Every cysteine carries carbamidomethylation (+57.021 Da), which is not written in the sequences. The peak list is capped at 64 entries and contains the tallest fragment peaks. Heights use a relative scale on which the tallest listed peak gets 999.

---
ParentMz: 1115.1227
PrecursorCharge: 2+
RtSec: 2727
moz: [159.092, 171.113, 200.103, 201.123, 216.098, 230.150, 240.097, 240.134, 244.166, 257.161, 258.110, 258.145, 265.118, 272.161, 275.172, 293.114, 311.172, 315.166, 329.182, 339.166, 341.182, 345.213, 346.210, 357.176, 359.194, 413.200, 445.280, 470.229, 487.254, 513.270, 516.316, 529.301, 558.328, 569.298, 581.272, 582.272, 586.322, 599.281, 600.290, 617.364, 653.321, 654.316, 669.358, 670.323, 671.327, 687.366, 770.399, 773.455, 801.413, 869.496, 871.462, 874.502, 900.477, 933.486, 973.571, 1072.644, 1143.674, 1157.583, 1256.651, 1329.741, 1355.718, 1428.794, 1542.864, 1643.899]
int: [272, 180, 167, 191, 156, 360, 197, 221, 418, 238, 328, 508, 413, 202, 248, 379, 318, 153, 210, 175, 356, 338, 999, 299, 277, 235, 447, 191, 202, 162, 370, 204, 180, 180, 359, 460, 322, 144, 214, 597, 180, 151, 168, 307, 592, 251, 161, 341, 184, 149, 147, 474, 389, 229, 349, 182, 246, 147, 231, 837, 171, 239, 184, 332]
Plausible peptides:
  TKEQVTNVGEAVVTGVTAVAQK, probability 0.99
Formula: C95H165N27O34 | Monoisotopic mass: 2228.2012 Da | Precursor mass error: +13.3 ppm | Cleavages seen: 17 of 21 | Source protein: Alpha-synuclein (SNCA, A0ABI7Y1E3) | Protein's organism: Felis catus
Peak annotations:
| m/z | ion |
|---|---|
| 275.172 | y_2 |
| 346.210 | y_3 |
| 445.280 | y_4 |
| 516.316 | y_5 |
| 617.364 | y_6 |
| 773.455 | y_8 |
| 874.502 | y_9 |
| 973.571 | y_10 |
| 1072.644 | y_11 |
| 1143.674 | y_12 |
| 1329.741 | y_14 |
| 1542.864 | y_16 |
| 1643.899 | y_17 |
| 230.150 | b_2 |
| 359.194 | b_3 |
| 487.254 | b_4 |
| 586.322 | b_5 |
| 687.366 | b_6 |
| 801.413 | b_7 |
| 900.477 | b_8 |
| 1157.583 | b_11 |
| 1256.651 | b_12 |
| 1355.718 | b_13 |
| 257.161 | y_2-H2O |
| 258.145 | y_2-NH3 |
| 329.182 | y_3-NH3 |
| 341.182 | b_3-H2O |
| 470.229 | b_4-NH3 |
| 569.298 | b_5-NH3 |
| 669.358 | b_6-H2O |
| 558.328 | a_5 |
| 171.113 | int. AV |
| 200.103 | int. AQ |
| 201.123 | int. VT |
| 216.098 | int. TN |
| 240.097 | int. EQ-H2O |
| 258.110 | int. EQ |
| 272.161 | int. VTA |
| 315.166 | int. VTN |
| 339.166 | int. EQV-H2O |
| 357.176 | int. EQV |

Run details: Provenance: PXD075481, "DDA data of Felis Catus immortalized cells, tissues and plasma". The sample was prepared from Felis catus. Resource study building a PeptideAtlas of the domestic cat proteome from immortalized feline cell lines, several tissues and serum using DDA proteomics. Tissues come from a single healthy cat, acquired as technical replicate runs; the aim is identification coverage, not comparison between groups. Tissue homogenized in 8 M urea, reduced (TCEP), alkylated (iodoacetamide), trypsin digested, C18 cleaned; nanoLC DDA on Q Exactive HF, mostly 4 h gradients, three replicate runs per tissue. Sample details: material: brain tissue; health: healthy. Digestion protease: trypsin. Fragmentation by HCD; spectra measured on Q Exactive HF.